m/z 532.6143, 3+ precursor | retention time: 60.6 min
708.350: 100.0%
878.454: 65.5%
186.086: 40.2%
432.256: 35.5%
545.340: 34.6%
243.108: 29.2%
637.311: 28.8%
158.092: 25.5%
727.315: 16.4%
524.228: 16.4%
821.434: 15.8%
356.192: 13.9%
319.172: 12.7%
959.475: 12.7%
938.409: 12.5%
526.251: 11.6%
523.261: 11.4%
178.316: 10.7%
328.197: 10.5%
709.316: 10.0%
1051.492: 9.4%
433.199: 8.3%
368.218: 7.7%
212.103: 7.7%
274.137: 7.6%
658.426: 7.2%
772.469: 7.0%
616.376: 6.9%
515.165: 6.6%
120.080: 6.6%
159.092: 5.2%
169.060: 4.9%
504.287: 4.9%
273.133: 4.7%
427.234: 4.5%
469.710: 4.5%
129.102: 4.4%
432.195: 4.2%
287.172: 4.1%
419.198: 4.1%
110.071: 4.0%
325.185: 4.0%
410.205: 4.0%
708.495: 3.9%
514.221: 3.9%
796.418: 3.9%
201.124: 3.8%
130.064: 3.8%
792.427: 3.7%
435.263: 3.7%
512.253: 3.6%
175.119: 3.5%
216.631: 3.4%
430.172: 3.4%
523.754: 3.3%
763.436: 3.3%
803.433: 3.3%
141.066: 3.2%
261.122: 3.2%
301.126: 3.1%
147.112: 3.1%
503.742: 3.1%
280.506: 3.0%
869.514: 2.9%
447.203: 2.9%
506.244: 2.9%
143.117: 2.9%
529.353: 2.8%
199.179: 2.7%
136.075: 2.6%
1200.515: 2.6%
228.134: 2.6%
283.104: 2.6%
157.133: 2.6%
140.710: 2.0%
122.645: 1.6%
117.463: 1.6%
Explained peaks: 110.071 = Imm-H, 158.092 = y(1)-NH3, 159.092 = Imm-W, 175.119 = y(1), 216.631 = y(4)^2, 319.172 = y(3), 325.185 = int PNI, 432.256 = y(4), 435.263 = y(8)^2, 469.710 = b(8)^2, 526.251 = b(9)^2, 545.340 = y(5), 658.426 = y(6), 727.315 = b(6), 772.469 = y(7), 869.514 = y(8), 938.409 = b(8), 1051.492 = b(9)
Interpretation: TNHSTWPNIIIGSR
Estimated probability: 99%
Lower-ranked matches: none
Molecular formula: C70H110N22O21 | Explained intensity: 27% | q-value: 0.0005 | Neutral mass: 1594.821 Da

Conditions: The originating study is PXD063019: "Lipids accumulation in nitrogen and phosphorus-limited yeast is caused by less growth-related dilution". Species listed for the study: Yarrowia lipolytica and Rhodotorula toruloides. The study tests whether lipid accumulation in nitrogen- or phosphorus-limited oleaginous yeasts comes from higher lipid biosynthetic flux or from less dilution by growth, using 13C-glucose tracing and quantitative proteomics in Rhodotorula toruloides and Yarrowia lipolytica. These runs are label-free, absolute-quantification proteomics of R. toruloides lysate spiked with the UPS2 standard and fractionated by reverse-phase HPLC. Sample details: strain: IFO0880; material: cells; method: label-free data-dependent acquisition, Orbitrap Fusion Lumos. Digest: trypsin. Fragmentation | HCD.